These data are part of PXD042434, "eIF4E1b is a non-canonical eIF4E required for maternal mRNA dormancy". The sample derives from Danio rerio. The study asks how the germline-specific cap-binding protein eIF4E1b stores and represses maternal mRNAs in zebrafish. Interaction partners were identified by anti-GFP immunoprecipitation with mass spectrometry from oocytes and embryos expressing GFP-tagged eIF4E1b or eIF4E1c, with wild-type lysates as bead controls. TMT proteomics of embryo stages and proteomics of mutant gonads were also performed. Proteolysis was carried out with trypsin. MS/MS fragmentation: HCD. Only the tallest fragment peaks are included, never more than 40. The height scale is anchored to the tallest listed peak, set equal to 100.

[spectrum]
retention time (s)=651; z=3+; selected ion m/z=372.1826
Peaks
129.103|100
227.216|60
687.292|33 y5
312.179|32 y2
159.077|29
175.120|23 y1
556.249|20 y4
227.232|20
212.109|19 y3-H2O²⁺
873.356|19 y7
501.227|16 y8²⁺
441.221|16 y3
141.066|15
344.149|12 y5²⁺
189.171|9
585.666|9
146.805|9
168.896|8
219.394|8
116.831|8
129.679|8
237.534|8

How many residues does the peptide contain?
Its length is 9 residues.

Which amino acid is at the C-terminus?
Arginine, written R.

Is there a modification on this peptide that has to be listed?
None to report.

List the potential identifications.
* LKGEMDEHR [99%]

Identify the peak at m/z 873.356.
The peak at m/z 873.356 is assigned to y7, which represents the last 7 residues (GEMDEHR), charge 1+.

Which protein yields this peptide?
non-specific serine/threonine protein kinase (taok1a, X1WGA8), residues 488 to 496; number of other genes with the same peptide: 1.

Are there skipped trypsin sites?
1, on the C-terminal side of K2.

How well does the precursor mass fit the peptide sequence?
Theory gives m/z 372.1818; the error is then +2.0 ppm.